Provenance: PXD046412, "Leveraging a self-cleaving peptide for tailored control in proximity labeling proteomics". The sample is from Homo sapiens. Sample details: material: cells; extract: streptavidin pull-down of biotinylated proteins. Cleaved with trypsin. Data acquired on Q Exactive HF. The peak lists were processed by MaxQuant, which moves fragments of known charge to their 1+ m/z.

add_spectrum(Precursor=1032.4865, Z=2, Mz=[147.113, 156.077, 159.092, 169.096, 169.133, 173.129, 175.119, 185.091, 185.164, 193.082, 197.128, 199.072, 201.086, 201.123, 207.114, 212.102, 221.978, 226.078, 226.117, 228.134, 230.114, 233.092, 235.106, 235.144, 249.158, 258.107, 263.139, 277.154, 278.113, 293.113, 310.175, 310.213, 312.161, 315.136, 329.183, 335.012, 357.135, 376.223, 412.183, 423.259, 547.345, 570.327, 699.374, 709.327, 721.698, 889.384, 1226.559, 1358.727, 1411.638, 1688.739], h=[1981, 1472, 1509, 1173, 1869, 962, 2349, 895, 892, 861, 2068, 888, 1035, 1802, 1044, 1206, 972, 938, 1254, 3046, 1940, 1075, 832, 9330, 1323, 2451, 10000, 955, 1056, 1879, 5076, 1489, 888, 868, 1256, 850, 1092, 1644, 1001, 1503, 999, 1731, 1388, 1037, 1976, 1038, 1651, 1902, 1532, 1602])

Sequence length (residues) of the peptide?
Its length is 16 residues.

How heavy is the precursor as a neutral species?
Taking the proton mass 1.00728 off the m/z and then multiplying by 2 gives 2062.958 Da.

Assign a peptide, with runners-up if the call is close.
YVIYNGESFEYEFIYK [0.99]

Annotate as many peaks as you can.
  147.11 y_1
  235.14 a_2
  263.14 b_2
  310.18 y_2
  376.22 b_3
  423.26 y_3
  570.33 y_4
  699.37 y_5
  1411.64 y_11
  1688.74 y_13

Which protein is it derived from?
E3 ubiquitin-protein ligase RNF213 (RNF213, Q63HN8), residues 452 to 467.

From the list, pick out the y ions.
y1, y2, y3, y4, y5, y11 and y13.